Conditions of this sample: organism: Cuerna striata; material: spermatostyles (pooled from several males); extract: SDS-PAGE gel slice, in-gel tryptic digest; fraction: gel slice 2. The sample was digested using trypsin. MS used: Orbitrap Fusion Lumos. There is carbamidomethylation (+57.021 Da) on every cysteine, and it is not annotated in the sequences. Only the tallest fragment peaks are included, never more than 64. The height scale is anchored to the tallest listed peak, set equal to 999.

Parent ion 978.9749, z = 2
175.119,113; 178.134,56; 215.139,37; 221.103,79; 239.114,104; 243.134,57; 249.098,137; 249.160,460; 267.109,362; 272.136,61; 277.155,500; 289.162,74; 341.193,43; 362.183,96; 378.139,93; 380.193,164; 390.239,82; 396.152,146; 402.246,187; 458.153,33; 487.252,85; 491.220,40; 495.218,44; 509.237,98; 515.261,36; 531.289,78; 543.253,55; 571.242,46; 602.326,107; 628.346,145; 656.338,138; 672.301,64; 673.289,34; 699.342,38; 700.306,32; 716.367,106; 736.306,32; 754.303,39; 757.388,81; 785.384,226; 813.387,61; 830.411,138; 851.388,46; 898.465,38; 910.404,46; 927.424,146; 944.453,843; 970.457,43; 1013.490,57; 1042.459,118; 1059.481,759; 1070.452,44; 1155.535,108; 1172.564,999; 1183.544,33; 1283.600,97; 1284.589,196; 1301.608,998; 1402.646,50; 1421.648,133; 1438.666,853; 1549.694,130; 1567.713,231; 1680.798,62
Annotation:
175.12	y1 +R
289.16	y2 +N
402.25	y3 +I
531.29	y4 +E
602.33	y5 +A
716.37	y6 +N
830.41	y7 +N
944.45	y8 +N
1059.48	y9 +D
1172.56	y10 +I
1301.61	y11 +E
1438.67	y12 +H
1567.71	y13 +E
1680.80	y14 +L
277.16	b2 +LY
390.24	b3 +L
656.34	b5 +EH
785.38	b6 +E
898.47	b7 +I
1013.49	b8 +D
272.14	y2-17
699.34	y6-17
813.39	y7-17
927.42	y8-17
1042.46	y9-17
1155.54	y10-17
1283.60	y11-18
1284.59	y11-17
1421.65	y12-17
1549.69	y13-18
249.16	a2
628.35	a5
757.39	a6
970.46	precursor-17(2+)
215.14	internal LE-28
239.11	internal EH-28
243.13	internal LE
249.10	internal EH-18
267.11	internal EH
362.18	internal LEH-18
378.14	internal EHE-18
380.19	internal LEH
396.15	internal EHE
495.22	internal HEID
509.24	internal LEHE
543.25	internal YLEH
Proposed peptides:
1. LYLEHEIDNNNAEINR [0.99]
Precursor error: +0.8 ppm
Share of listed intensity explained: 92%
Source protein: Cilia- and flagella-associated protein 58 central coiled coil domain-containing protein (g.34947, A0A1B6ES40)
Residues: 437-452
Precursor neutral mass: 1955.935 Da
Residues whose order the peaks leave open: L1-Y2